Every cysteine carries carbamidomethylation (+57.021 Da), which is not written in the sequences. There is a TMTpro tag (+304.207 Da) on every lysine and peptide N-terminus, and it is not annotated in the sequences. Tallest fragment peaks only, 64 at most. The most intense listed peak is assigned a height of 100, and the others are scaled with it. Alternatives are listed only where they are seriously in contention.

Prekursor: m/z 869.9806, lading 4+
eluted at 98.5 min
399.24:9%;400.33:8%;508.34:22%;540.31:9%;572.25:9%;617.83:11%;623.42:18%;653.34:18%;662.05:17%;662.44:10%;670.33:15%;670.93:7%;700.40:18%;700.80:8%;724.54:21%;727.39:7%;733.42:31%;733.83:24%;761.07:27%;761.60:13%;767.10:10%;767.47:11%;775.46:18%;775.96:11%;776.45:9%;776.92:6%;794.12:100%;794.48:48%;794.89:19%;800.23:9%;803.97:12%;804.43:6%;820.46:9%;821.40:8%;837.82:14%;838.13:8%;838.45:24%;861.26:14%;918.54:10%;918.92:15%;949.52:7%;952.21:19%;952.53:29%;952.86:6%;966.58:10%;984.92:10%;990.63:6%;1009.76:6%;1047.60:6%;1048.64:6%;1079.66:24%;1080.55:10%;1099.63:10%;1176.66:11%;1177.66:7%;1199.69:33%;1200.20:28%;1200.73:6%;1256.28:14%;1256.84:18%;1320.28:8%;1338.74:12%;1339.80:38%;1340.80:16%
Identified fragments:
m/z 508.34: y2
m/z 623.42: y3
m/z 724.54: y4
m/z 838.45: y5
m/z 966.58: y6
m/z 1079.66: y7
m/z 540.31: y7++
m/z 1099.63: b15++
m/z 1199.69: b17++
m/z 1256.28: b18++
m/z 1320.28: b19++
m/z 820.46: y5-H2O
m/z 949.52: y6-NH3
m/z 767.47: b12-H2O++
m/z 1080.55: y7 13C
Possible peptides:
1) CLAENAGDVAFVKDVTVLQNTDGK, probability 90%
PTMs: only the fixed ones | Calculated mass: 3475.8803 Da | Share of listed intensity explained: 23% | Measured neutral mass: 3475.893 Da

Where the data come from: Sample species: Macaca mulatta. Seminal fluid proteins digested on S-Trap micro with trypsin, labelled with TMTpro 18-plex in two plexes with pooled references; 2D reversed-phase fractionation (20 fractions), 140-min LC, Orbitrap Fusion SPS-MS3. The sample: run type: fraction series; material: seminal fluid; mixed conditions: pre-THC, moderate THC, heavy THC and post-discontinuation samples plus pooled reference. Proteins were cut into peptides with trypsin. The peptides were measured on Orbitrap Fusion. Low-resolution MS/MS; allow 0.5 m/z on fragment masses.